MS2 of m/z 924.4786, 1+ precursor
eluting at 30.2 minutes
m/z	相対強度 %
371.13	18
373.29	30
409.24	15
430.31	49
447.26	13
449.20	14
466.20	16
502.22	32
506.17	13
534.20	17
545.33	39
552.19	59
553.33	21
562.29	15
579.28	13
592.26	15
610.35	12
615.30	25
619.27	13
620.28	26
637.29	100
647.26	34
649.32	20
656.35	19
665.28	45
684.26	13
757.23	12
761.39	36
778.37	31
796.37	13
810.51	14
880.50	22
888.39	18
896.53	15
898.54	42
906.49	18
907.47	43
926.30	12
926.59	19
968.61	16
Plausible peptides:
1) YSEDGLLK 0.99
Mods: none | Elemental formula: C41H65N9O15 | Matched intensity: 52% | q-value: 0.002 | Source protein: WD40 repeat-containing protein SMU1 (SMU1, Q2TAY7) | Protein positions: 502-509 | Taxon: Homo sapiens
Fragment matches: [(373.29, "y3 +LLK"), (430.31, "y4 +G"), (545.33, "y5 +D"), (761.39, "y7 +SE"), (552.19, "b5"), (665.28, "b6 +L"), (778.37, "b7 +L"), (656.35, "y6-H2O"), (534.20, "b5-H2O"), (647.26, "b6-H2O"), (637.29, "a6"), (906.49, "parent-H2O"), (907.47, "parent-NH3")]

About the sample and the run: Organism: Homo sapiens. Experimental condition: material: pancreatic islets; clinical group: non-diabetic donor; treatment: none (untreated); extract: HLA class I-bound peptides (W6/32 immunoprecipitation). Digestion: none; peptides measured without protease treatment. Instrument | timsTOF SCP.